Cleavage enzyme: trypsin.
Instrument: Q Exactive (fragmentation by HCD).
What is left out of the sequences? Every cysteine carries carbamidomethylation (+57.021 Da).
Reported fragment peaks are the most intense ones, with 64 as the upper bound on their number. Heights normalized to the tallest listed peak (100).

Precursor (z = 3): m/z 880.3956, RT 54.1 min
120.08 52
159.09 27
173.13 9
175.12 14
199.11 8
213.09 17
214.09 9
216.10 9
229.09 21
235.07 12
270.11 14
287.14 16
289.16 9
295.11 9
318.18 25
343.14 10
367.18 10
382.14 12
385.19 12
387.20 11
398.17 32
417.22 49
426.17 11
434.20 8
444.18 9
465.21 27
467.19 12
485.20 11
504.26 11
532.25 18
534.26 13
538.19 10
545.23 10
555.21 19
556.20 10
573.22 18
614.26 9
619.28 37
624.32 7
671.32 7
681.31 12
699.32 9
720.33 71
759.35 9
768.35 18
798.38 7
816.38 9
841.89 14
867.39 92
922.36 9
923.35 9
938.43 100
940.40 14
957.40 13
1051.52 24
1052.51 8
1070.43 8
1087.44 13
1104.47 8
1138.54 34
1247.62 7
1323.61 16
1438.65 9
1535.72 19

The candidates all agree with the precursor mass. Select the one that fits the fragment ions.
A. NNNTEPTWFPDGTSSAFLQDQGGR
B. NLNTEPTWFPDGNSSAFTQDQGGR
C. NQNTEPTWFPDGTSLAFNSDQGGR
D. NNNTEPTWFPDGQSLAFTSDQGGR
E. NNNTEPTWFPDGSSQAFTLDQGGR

D, peptide NNNTEPTWFPDGQSLAFTSDQGGR. For the b and y ions, the match counts are 16 for A, 4 for B, 5 for C, 22 for D and 15 for E.

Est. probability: 0.99
Fragment ions: y1 (175.12) | y3 (289.16) | y4 (417.22) | y5 (532.25) | y6 (619.28) | y7 (720.33) | y8 (867.39) | y8++ (434.20) | y9 (938.43) | y10 (1051.52) | y11 (1138.54) | y13 (1323.61) | y14 (1438.65) | y15 (1535.72) | y15++ (768.35) | y16++ (841.89) | b2 (229.09) | b3 (343.14) | b4 (444.18) | b5 (573.22) | b8 (957.40) | b9 (1104.47) | y15-H2O++ (759.35) | b4-H2O (426.17) | b5-H2O (555.21) | b5-NH3 (556.20) | b9-NH3 (1087.44) | a5 (545.23) | PT internal (199.11) | PD internal (213.09) | NT internal (216.10) | PDG internal (270.11) | PTW-H2O internal (367.18) | PTW internal (385.19) | PDGQ internal (398.17) | PDGQS internal (485.20) | F immonium (120.08) | W immonium (159.09)